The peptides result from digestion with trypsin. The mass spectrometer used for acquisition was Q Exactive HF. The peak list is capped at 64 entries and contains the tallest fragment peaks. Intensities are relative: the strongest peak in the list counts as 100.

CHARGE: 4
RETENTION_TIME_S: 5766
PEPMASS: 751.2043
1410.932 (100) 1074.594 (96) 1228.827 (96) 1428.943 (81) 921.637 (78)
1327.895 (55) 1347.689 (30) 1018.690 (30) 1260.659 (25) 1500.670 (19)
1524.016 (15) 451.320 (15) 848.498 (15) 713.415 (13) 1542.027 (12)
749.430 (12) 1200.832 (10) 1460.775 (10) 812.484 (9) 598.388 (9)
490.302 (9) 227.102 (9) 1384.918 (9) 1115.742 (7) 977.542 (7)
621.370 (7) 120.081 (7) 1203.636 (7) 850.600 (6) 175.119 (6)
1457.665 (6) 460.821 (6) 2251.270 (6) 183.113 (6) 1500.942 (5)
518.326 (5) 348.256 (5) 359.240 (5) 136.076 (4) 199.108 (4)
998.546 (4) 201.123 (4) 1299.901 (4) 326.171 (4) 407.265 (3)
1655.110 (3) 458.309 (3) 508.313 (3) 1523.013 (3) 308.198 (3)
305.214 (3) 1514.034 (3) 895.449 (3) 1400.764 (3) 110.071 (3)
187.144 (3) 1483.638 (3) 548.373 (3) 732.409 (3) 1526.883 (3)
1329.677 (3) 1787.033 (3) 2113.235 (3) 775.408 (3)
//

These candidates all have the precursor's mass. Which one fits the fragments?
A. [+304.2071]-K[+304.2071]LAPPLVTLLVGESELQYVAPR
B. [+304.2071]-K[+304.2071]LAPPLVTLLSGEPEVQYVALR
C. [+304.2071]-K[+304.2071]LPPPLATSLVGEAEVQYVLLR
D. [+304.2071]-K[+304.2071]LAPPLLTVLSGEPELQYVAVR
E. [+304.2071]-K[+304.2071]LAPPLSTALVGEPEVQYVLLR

B. Matches (b and y ions) = 12 for A, 21 for B, 2 for C, 15 for D and 6 for E.

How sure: firm
Annotation:
ion	m/z
Y immonium	136.076
y1	175.119
int(VT-H2O)	183.113
int(EP-CO)	199.108
int(VT)	201.123
int(EP)	227.102
intact tag	305.214
int(PPL)	308.198
int(PEV)	326.171
y3	359.240
int(PPLV)	407.265
y4	458.309
int(PPLVT)	508.313
y5	621.370
y6-NH3	732.409
y6	749.430
y7	848.498
b2	850.600
b3	921.637
y8	977.542
b4	1018.690
y9	1074.594
b5	1115.742
a6	1200.832
y10	1203.636
b6	1228.827
y11	1260.659
a7	1299.901
b7	1327.895
y12-H2O	1329.677
y12	1347.689
b8-H2O	1410.932
b8	1428.943
y13	1460.775
a9	1514.034
b9-H2O	1524.016
b9	1542.027
b10	1655.110